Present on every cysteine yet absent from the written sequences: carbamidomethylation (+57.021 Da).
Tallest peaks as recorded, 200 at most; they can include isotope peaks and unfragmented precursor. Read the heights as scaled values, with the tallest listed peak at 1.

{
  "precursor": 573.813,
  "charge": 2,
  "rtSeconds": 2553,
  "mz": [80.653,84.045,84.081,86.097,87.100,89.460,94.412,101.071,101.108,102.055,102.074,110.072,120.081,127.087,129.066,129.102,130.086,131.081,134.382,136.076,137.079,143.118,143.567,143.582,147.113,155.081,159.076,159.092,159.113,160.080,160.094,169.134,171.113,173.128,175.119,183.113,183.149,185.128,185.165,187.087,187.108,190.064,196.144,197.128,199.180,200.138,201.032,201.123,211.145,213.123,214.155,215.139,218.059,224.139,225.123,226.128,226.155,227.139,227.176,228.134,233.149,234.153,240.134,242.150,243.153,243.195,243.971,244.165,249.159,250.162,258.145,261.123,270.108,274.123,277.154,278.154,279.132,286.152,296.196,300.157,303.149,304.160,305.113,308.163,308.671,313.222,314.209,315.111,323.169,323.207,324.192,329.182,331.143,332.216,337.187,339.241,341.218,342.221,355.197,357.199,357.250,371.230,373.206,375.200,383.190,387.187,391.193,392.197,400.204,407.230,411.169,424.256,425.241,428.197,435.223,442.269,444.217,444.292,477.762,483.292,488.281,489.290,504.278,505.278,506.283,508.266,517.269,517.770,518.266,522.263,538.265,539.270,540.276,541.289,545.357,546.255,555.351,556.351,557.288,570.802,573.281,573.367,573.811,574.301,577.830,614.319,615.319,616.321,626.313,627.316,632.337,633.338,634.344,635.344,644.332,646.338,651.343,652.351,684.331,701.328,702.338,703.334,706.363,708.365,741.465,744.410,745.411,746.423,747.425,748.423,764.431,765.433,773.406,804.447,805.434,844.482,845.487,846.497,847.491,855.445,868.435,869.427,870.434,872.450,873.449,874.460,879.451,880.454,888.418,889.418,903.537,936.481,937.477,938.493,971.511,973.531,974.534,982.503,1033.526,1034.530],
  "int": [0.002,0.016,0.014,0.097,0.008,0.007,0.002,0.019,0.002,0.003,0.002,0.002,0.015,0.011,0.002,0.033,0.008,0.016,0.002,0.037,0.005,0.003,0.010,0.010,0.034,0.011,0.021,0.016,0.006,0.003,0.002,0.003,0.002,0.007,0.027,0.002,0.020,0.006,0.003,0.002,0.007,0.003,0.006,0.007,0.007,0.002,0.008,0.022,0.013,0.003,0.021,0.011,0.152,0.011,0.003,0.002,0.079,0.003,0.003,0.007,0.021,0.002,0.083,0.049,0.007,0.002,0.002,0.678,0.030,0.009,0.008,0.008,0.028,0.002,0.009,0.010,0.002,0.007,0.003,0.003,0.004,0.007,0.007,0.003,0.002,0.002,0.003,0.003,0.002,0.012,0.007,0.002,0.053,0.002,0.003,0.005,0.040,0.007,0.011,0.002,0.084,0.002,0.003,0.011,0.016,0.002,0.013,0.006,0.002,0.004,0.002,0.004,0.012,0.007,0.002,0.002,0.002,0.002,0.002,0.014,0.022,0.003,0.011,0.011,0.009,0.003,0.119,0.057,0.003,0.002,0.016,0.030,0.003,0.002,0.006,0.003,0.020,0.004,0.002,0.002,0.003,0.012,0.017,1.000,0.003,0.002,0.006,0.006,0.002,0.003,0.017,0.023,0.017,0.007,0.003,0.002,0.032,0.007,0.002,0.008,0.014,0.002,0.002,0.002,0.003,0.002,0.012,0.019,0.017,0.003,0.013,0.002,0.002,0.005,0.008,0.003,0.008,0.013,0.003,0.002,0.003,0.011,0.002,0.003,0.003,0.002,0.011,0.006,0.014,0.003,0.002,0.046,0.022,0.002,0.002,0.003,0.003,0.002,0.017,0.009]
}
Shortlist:
1. LPGDLYLAER [secure, 99%]
Modified residues: none
Chemical formula: C52H83N13O16
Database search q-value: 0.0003
Stretches of unproven order: none
Ion assignments: 84.045 = immonium E-18 | 86.097 = immonium L/I | 87.100 = immonium L/I isotope | 102.055 = immonium E | 136.076 = immonium Y | 137.079 = immonium Y isotope | 175.119 = y1 | 183.149 = a2 | 211.145 = b2 | 270.108 = internal PGD | 286.152 = y2-18 | 304.160 = y2 | 355.197 = a4 | 375.200 = y3 | 383.190 = b4 | 488.281 = y4 | 508.266 = y9-18(2+) | 517.269 = y9(2+) | 517.770 = y9(2+) isotope | 546.255 = internal PGDLY | 573.811 = precursor(2+) | 633.338 = y5-18 | 634.344 = y5-18 isotope | 635.344 = y5-18 2nd isotope | 651.343 = y5 | 652.351 = y5 isotope | 746.423 = y6-18 | 747.425 = y6-18 isotope | 748.423 = y6-18 2nd isotope | 764.431 = y6 | 765.433 = y6 isotope | 879.451 = y7 | 880.454 = y7 isotope | 936.481 = y8 | 937.477 = y8 isotope | 1033.526 = y9 | 1034.530 = y9 isotope
Another precursor seems to contribute: EKADLSVQVIQLSER, charge 3, m/z 572.32; its peaks: 258.145 = b2 | 329.182 = b3 | 391.193 = y3 | 504.278 = y4 | 557.288 = b5 | 632.337 = y5 | 844.482 = y7

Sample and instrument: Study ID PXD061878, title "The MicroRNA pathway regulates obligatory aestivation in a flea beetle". The material is from Psylliodes chrysocephalus. Sample conditions: material: whole body, adult females (pool of 4). Protein digestion was performed with trypsin. Acquisition: HCD on Q Exactive.